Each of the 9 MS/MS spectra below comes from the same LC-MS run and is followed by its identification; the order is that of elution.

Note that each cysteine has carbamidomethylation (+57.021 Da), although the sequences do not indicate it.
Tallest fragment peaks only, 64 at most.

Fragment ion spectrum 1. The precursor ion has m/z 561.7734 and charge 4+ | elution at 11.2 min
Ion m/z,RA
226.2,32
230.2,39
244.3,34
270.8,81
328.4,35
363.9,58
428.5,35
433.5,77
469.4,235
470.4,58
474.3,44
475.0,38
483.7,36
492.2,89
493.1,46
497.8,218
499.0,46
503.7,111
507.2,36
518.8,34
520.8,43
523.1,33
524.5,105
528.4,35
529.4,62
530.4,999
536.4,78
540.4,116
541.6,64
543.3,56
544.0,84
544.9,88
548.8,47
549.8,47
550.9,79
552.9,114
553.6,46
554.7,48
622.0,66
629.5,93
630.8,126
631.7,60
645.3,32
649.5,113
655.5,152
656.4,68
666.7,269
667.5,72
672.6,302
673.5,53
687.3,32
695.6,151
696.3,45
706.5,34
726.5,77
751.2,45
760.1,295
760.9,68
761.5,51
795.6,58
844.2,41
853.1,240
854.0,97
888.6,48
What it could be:
1. TKEMKAEEPSEEEADAPKPK (0.99)
Precursor mass error: +0.8 ppm | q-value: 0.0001 | Residues the ladder does not order: T1-K2, M4-E8, P9-E11, P17-K18, P19-K20
Peak annotations: 230.2: b2, 244.3: y2, 270.8: y5++, 469.4: y4, 470.4: y4 iso1, 540.4: y5, 629.5: y17+++, 630.8: b11++, 649.5: y12++, 655.5: y6, 656.4: y6 iso1, 672.6: y18+++, 695.6: b12++, 726.5: y7, 760.1: b13++, 853.1: b15++

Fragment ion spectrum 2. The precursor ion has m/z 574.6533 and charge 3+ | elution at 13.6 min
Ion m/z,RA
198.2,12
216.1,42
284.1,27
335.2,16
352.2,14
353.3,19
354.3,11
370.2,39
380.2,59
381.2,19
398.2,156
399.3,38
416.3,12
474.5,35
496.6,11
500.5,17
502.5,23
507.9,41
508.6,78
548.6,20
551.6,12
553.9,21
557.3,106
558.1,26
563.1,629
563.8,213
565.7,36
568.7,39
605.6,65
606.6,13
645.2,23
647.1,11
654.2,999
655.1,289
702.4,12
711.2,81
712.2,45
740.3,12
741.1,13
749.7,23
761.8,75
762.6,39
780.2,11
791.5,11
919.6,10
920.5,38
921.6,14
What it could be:
1. NALVLYSKLRQTCR (0.90)
Precursor mass error: -1.5 ppm | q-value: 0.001 | Residues the ladder does not order: N1-V4, L5-R14
Peak annotations: 370.2: a4, 380.2: b4-H2O, 381.2: b4-H2O iso1, 398.2: b4, 399.3: b4 iso1, 568.7: precursor-H2O+++, 654.2: y10-H2O++

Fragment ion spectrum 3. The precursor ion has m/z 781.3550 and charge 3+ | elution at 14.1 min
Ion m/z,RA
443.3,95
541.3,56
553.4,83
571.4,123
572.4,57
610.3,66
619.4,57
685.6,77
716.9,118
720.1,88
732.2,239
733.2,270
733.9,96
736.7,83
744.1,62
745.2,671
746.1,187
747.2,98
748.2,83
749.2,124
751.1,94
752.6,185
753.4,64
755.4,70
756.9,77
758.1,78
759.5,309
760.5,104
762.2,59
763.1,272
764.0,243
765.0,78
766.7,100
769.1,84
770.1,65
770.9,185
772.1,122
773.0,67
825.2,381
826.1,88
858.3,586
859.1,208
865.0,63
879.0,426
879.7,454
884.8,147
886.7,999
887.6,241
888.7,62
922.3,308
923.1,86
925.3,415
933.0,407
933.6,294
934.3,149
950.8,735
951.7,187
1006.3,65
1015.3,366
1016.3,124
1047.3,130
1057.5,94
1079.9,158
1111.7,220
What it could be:
1. SPEEGAGPEPSGQSPATDSTRER (0.90)
Precursor mass error: +0.6 ppm | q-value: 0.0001 | Residues the ladder does not order: P8-E9, P10-R23
Peak annotations: 443.3: b4 or y3-NH3, 571.4: b6, 572.4: b6 iso1, 610.3: b7-H2O, 745.2: y14++, 752.6: y22+++, 858.3: y16++, 886.7: y17++, 922.3: y18++, 933.0: b20-H2O++, 950.8: y19++, 1015.3: y20++, 1079.9: y21++

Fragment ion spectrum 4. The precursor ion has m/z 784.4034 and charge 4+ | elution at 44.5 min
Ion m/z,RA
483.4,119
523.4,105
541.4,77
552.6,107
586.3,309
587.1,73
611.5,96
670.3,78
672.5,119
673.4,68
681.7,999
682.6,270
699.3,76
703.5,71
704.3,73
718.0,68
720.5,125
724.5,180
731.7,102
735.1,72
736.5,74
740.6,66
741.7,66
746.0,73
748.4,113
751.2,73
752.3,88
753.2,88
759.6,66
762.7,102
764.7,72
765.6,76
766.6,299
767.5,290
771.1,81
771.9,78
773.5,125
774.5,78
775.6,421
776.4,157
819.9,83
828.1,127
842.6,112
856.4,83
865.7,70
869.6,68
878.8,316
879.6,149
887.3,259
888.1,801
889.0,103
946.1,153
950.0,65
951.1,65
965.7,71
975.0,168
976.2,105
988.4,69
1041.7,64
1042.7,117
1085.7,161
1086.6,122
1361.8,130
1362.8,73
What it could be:
1. HRGPSAQPEPEAGVTASTPPDSPQEPLLLR (0.90)
Precursor mass error: +1.7 ppm | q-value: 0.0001 | Residues the ladder does not order: H1-E11, A12-A16, S17-T18, P19-S22, P23-Q24, P26-R30
Peak annotations: 483.4: y8++, 611.5: y5, 681.7: y12++, 740.6: y6, 775.6: y14++, 828.1: b17-H2O++, 878.8: b18-H2O++, 887.3: b18++, 965.7: y8, 975.0: y19++, 1085.7: b22++, 1361.8: y12, 1362.8: y12 iso1

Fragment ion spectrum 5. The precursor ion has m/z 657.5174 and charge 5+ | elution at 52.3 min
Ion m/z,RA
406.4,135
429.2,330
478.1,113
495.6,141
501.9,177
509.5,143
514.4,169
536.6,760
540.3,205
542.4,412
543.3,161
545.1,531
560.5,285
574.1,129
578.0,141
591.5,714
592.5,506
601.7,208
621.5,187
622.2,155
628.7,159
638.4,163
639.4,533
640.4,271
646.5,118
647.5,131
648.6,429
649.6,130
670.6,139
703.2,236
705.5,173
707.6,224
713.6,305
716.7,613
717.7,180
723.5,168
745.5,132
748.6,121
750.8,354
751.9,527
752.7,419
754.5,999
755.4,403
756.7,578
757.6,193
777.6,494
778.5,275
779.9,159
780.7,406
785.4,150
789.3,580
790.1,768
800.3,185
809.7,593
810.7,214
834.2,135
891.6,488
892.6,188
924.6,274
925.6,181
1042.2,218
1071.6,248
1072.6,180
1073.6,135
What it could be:
1. MKVWTSGQVEEYDLDADDINSRVEMKPK (0.90)
Precursor mass error: -0.9 ppm | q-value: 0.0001 | Residues the ladder does not order: M1-T5, S6-V9, Y12-D13, A16-D18, I19-K28
Peak annotations: 509.5: b9++, 545.1: b4 or y9++, 574.1: b10++, 638.4: b11++, 646.5: b5, 670.6: y17+++, 713.6: y18+++, 756.7: y19+++, 777.6: b13++, 809.7: y14++, 834.2: b14++, 891.6: b15++, 1042.2: b18++, 1071.6: y9-NH3, 1072.6: y9-NH3 iso1

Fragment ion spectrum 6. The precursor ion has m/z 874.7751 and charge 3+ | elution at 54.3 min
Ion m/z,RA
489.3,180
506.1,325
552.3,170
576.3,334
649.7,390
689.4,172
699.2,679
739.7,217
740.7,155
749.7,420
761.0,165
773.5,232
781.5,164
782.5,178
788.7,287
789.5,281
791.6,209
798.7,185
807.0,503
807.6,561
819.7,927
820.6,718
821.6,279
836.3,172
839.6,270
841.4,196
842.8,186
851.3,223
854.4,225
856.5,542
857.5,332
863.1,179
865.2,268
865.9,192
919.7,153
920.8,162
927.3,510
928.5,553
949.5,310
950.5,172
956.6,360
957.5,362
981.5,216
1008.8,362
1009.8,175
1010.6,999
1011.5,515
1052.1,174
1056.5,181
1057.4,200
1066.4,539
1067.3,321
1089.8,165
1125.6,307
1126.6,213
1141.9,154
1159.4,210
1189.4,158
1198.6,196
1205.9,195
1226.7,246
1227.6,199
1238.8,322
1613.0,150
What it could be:
1. IVQGDTEGRLEVVTDPMTNTGYVK (0.90)
Precursor mass error: +1.1 ppm | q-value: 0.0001 | Residues the ladder does not order: I1-V2, G4-R9, L10-E11, P16-M17, T18-Y22
Peak annotations: 506.1: y9++, 649.7: b12++, 699.2: b13++, 749.7: b14++, 782.5: y7, 807.0: b15++, 920.8: b17++, 956.6: b9, 1010.6: y9, 1011.5: y9 iso1, 1125.6: y10, 1126.6: y10 iso1, 1141.9: y21++, 1189.4: b22++, 1198.6: b11, 1205.9: y22++, 1226.7: y11, 1227.6: y11 iso1, 1238.8: b23++, 1613.0: b15

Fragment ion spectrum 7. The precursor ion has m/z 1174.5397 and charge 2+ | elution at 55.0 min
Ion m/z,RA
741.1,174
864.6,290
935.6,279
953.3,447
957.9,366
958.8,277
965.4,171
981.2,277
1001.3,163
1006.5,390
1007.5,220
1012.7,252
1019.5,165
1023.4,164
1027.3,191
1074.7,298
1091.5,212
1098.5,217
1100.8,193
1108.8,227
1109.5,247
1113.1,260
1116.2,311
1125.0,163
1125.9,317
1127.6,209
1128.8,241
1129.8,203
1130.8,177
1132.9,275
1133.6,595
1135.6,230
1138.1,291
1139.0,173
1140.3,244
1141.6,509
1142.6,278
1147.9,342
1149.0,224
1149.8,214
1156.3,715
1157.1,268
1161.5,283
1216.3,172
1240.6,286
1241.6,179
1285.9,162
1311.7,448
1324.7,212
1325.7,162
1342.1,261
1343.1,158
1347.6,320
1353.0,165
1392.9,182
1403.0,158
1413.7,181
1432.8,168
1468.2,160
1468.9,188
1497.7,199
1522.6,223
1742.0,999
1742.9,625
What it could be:
1. TVDQYPFGEAAYAADQTGTSQK (0.90)
Precursor mass error: +1.9 ppm | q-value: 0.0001 | Residues the ladder does not order: T1-V2, D3-Q4, P6-F7, G8-E9, A11-Y12, D15-K22
Peak annotations: 864.6: y8, 935.6: y9, 953.3: y18++, 1006.5: y10, 1007.5: y10 iso1, 1019.5: b9-H2O, 1074.7: y20++, 1091.5: b10-NH3, 1108.8: b10, 1161.5: b11-H2O, 1240.6: y12, 1241.6: y12 iso1, 1311.7: y13, 1324.7: b12-H2O, 1413.7: b13, 1497.7: y15, 1742.0: y17, 1742.9: y17 iso1

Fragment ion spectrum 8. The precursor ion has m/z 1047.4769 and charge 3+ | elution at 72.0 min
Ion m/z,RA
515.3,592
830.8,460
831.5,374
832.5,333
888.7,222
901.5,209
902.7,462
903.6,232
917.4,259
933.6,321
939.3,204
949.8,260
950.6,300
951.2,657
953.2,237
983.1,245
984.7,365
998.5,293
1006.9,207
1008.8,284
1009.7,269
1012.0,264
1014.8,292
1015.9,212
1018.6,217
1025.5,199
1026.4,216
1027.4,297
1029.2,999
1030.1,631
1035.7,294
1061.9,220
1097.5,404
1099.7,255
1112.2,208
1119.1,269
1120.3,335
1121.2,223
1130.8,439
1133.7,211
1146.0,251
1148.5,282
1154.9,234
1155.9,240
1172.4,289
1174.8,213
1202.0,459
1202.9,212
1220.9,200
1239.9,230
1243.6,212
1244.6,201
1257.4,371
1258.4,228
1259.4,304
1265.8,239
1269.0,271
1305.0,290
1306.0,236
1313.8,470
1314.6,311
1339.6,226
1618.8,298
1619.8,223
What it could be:
1. TTDELDQVDQNEMVSASESQTGFLPAAEK (0.90)
Precursor mass error: -1.6 ppm | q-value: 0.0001 | Residues the ladder does not order: T1-V8, D9-Q10, N11-V14, S15-Q20, G22-F23, P25-K29
Peak annotations: 515.3: y5, 832.5: y8, 933.6: y9, 998.5: y19++, 1120.3: y21++, 1154.9: b21++, 1174.8: b22-H2O++, 1257.4: b23++, 1313.8: b24++, 1618.8: b14, 1619.8: b14 iso1

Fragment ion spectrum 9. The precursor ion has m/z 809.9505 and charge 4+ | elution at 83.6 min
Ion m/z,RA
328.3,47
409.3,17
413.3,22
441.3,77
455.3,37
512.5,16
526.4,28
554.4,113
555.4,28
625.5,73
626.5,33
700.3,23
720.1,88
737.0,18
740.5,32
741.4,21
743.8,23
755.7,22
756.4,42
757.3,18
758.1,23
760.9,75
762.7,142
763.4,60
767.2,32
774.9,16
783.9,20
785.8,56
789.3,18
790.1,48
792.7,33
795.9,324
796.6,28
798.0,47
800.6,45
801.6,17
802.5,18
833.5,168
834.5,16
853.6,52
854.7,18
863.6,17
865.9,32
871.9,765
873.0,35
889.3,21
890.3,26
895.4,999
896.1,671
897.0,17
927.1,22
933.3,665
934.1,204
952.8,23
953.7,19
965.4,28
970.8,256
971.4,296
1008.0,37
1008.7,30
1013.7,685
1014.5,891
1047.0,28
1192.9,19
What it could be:
1. VVELLADIVQNISLEDSQIEKERDVILR (0.99)
Precursor mass error: +2.0 ppm | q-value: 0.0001 | Residues the ladder does not order: N11-R28
Peak annotations: 328.3: b3, 441.3: b4, 526.4: a5, 554.4: b5, 555.4: b5 iso1, 625.5: b6, 626.5: b6 iso1, 720.1: y18+++, 740.5: b7, 762.7: y19+++, 795.9: y20+++, 833.5: y21+++, 853.6: b8, 854.7: b8 iso1, 871.9: y22+++, 895.4: y23+++, 933.3: y24+++, 952.8: b9, 970.8: y25+++, 1013.7: y26+++

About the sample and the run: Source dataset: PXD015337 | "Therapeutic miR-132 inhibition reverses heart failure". In terms of species, the sample is from Rattus norvegicus. Experimental condition: material: neonatal rat cardiomyocytes, membrane protein fraction. The proteins were cleaved with trypsin. The mass spectrometer was Orbitrap Fusion Lumos. Fragments were measured at unit resolution, so match them within 0.5 m/z.